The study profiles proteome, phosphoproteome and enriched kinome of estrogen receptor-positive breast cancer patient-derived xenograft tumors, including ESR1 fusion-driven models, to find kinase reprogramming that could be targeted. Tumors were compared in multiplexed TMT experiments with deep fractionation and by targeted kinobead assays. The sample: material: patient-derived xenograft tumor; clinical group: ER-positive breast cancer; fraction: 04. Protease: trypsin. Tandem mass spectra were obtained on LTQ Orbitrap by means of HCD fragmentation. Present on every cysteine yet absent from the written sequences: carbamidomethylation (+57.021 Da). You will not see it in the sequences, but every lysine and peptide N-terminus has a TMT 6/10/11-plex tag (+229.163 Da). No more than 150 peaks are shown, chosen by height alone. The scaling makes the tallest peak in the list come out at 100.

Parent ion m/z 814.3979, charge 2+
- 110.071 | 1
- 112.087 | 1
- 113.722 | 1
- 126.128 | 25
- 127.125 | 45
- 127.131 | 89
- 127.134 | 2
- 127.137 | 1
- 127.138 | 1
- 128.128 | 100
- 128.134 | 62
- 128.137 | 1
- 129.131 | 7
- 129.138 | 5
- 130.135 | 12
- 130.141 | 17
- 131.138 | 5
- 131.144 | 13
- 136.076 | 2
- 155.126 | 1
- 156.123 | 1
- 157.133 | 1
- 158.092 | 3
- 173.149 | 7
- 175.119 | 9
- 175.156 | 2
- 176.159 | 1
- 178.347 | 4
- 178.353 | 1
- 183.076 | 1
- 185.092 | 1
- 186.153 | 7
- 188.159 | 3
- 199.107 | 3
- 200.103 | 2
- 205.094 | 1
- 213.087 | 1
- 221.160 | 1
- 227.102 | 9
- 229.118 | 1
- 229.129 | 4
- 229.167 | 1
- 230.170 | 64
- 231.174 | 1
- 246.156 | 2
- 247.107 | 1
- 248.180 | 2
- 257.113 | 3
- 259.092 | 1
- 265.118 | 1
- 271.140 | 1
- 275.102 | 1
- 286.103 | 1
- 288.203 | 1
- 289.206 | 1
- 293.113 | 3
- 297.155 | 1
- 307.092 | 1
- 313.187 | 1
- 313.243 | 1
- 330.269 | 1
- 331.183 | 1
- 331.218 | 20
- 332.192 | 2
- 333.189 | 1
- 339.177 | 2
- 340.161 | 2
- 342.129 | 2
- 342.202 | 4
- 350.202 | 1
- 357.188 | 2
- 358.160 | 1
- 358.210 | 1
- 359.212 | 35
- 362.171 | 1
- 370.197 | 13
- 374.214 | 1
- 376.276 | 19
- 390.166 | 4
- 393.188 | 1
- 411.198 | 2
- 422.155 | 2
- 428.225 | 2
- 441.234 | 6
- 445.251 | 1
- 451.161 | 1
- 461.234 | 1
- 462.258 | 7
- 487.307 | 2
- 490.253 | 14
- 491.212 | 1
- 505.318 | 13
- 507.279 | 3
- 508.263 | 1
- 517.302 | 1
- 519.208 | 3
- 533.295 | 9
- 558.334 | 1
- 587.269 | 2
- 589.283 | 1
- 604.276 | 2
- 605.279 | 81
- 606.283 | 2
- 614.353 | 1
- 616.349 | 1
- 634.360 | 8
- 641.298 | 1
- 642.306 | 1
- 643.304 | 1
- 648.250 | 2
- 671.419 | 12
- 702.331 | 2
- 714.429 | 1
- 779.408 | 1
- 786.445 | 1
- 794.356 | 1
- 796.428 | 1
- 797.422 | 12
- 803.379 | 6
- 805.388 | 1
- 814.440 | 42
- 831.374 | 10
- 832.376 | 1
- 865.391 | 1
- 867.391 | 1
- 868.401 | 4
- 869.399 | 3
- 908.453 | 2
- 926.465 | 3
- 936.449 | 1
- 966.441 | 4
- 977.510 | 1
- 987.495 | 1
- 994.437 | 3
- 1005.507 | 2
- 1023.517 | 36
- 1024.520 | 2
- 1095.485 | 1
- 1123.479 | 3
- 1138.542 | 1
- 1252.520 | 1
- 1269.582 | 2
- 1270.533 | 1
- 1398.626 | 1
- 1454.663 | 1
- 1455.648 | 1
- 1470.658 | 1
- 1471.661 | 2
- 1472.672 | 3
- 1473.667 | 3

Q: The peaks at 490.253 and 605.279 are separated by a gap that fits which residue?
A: For a gap of 115.026, the match is aspartate (D), with residue mass 115.027.

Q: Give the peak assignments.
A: 376.276: y1, 505.318: y2, 634.360: y3, 797.422: y4, 926.465: y5, 1023.517: y6, 1138.542: y7, 1269.582: y8, 359.212: b1, 490.253: b2, 605.279: b3, 702.331: b4, 831.374: b5, 994.437: b6, 1123.479: b7, 1252.520: b8, 487.307: y2-H2O, 616.349: y3-H2O, 779.408: y4-H2O, 908.453: y5-H2O, 1005.507: y6-H2O, 587.269: b3-H2O, 331.218: a1, 462.258: a2, 803.379: a5, 966.441: a6, 1095.485: a7, 805.388: precursor-H2O(2+), 185.092: internal DP-CO, 199.107: internal PE-CO, 213.087: internal DP, 227.102: internal PE, 259.092: internal EE, 265.118: internal EY-CO, 275.102: internal EY-H2O, 293.113: internal EY, 342.129: internal DPE, 390.166: internal PEY, 422.155: internal EYE, 519.208: internal PEYE, 648.250: internal PEYEE, 136.076: immonium Y, 230.170: tag ion, 126.128: reporter ion, 127.125: reporter ion, 127.131: reporter ion, 127.134: reporter ion, 127.137: reporter ion, 127.138: reporter ion, 128.128: reporter ion, 128.134: reporter ion, 128.137: reporter ion, 129.131: reporter ion, 129.138: reporter ion, 130.135: reporter ion, 130.141: reporter ion, 131.138: reporter ion, 131.144: reporter ion, 231.174: tag ion iso1, 606.283: b3 iso1, 832.376: b5 iso1, 1024.520: y6 iso1

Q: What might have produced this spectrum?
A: EMDPEYEEK 99%

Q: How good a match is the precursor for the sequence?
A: With a calculated m/z of 814.3999, the error comes to -2.5 ppm.

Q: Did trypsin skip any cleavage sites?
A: There are none.

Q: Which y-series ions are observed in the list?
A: y1, y2, y3, y4, y5, y6, y7 and y8.